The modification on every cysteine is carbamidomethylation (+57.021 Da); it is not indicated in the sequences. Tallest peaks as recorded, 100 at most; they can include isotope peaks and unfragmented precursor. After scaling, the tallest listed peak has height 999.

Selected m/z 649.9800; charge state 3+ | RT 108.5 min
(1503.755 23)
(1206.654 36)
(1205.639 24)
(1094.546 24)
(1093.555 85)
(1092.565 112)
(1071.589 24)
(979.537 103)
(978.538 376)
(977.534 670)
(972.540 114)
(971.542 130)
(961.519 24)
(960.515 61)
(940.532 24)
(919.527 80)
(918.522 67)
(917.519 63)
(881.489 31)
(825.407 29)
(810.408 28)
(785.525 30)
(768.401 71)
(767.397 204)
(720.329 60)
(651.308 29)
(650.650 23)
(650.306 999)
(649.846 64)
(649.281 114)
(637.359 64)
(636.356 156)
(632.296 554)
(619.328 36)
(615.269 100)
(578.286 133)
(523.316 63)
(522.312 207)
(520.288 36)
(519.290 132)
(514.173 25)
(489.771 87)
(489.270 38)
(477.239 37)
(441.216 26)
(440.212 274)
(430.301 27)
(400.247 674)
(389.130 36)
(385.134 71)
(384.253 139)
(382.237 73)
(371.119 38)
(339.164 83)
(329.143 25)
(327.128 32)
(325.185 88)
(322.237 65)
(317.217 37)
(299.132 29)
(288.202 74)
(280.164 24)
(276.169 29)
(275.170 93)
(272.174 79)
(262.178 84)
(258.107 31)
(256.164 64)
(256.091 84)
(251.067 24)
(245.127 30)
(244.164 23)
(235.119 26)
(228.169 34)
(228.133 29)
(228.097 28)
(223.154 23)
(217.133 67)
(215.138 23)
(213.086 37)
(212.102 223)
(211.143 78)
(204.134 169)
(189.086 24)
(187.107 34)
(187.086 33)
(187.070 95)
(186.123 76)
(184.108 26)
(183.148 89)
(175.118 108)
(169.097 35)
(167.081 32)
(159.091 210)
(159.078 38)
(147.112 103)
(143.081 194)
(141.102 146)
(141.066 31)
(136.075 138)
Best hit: AAADSDPN[Deamidated]LDPLMNPHIR [moderate, 65%] or AAADSDPNLDPLMNPHIR picked at isotope +1 [very weak, 35%]
The extra dalton could be deamidation or an isotope peak.
Protein match: Zinc finger protein-like 1 (ZFPL1, O95159) | Position in protein: 289-306 | Species: Homo sapiens | Observed mass: 1946.918 Da
Explained peaks under the best match:
mz,ion
977.534,y8
978.538,y8 M+1
522.312,y4
767.397,y6
143.081,b2
636.356,y5
1092.565,y9
175.118,y1
979.537,y8 M+2
186.123,a3
288.202,y2
768.401,y6 M+1
637.359,y5 M+1
523.316,y4 M+1
960.515,y8-NH3
489.270,y8++
619.328,y5-NH3
389.130,int. ADSD
258.107,int. AAD
329.143,b4
961.519,y8-NH3 M+1
1205.639,y10

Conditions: Organism(s): Homo sapiens. Experimental condition: material: colon mucosa biopsy (sigmoid); clinical group: ulcerative colitis (non-inflamed tissue); method: nanoLC C18, Q Exactive Plus, positive DDA, label-free. enzyme=trypsin. For these spectra the fragmentation method was HCD.